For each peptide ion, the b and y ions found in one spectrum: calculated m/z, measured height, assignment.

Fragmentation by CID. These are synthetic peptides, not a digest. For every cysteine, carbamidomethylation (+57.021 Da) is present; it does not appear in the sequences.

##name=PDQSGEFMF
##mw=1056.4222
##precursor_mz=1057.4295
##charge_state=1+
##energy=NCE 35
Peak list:
341.15(6) (b3+)
428.18(6) (b4+)
614.24(32) (b6+)
717.29(7) (y6+)
761.31(61) (b7+)
845.35(8) (y7+)
892.35(100) (b8+)

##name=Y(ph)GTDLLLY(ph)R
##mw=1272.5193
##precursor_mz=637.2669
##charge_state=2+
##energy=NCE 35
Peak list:
301.06(5) (b2+)
379.20(5) (y5++)
402.11(8) (b3+)
418.15(57) (y2+)
436.72(5) (y6++)
487.24(7) (y7++)
515.75(9) (y8++)
517.13(8) (b4+)
531.23(100) (y3+)
630.22(28) (b5+)
644.32(49) (y4+)
743.30(44) (b6+)
757.40(17) (y5+)
856.39(27) (b7+)
872.43(26) (y6+)
973.48(13) (y7+)
1030.50(15) (y8+)
1099.41(27) (b8+)

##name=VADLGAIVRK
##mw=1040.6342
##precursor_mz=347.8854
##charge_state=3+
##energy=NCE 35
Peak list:
147.11(2) (y1+)
171.11(15) (b2+)
201.64(2) (y3++)
258.19(1) (y4++)
286.14(2) (b3+)
322.22(4) (y6++)
378.76(12) (y7++)
402.28(3) (y3+)
436.27(100) (y8++)
471.79(84) (y9++)
515.37(1) (y4+)
527.28(2) (b6+)

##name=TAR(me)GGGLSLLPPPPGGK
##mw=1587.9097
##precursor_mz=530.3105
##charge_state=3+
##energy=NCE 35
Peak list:
325.19(36) (y7++)
381.73(3) (y8++)
414.24(10) (b9++)
457.25(10) (b5+)
470.78(100) (b10++)
519.31(3) (b11++)
552.31(2) (y6+)
649.37(65) (y7+)
762.45(1) (y8+)
827.47(5) (b9+)
940.56(12) (b10+)